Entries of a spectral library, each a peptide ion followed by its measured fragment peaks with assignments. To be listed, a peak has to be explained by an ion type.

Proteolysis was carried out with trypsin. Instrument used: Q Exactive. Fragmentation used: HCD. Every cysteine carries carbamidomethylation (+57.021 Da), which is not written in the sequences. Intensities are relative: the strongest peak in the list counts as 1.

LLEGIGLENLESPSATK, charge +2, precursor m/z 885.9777
129.103   0.068 <y1-18>
130.087   0.042 <y1-17>
143.118   0.046 <internal GI-28>
147.113   0.085 <y1>
171.112   0.061 <internal GI>
187.071   0.059 <internal EG>
199.181   0.456 <a2>
227.176   0.494 <b2>
228.134   0.045 <internal NL>
243.133   0.070 <internal LE>
248.161   0.086 <y2>
284.197   0.059 <internal IGL>
300.155   0.251 <internal LEG>
319.198   0.048 <y3>
339.166   0.066 <internal LEN-18>
356.221   0.087 <b3>
357.177   0.091 <internal LEN>
385.246   0.100 <a4>
413.240   0.424 <b4>
470.264   0.078 <internal LENL>
498.329   0.212 <a5>
503.283   0.460 <y5>
526.323   0.065 <b5>
555.350   0.070 <a6>
572.302   0.059 <y6-18>
583.348   0.074 <b6>
590.315   0.398 <y6>
719.357   0.253 <y7>
832.444   0.149 <y8>
877.462   0.053 <p-17^2>
946.484   0.319 <y9>
1058.507   0.051 <y10-17>
1075.528   0.447 <y10>
1188.612   0.184 <y11>
1227.616   0.046 <y12-18>
1228.601   0.068 <y12-17>
1245.633   1.000 <y12>
1358.730   0.099 <y13>
1415.742   0.231 <y14>
1544.794   0.142 <y15>
Match confidence: very high, 99%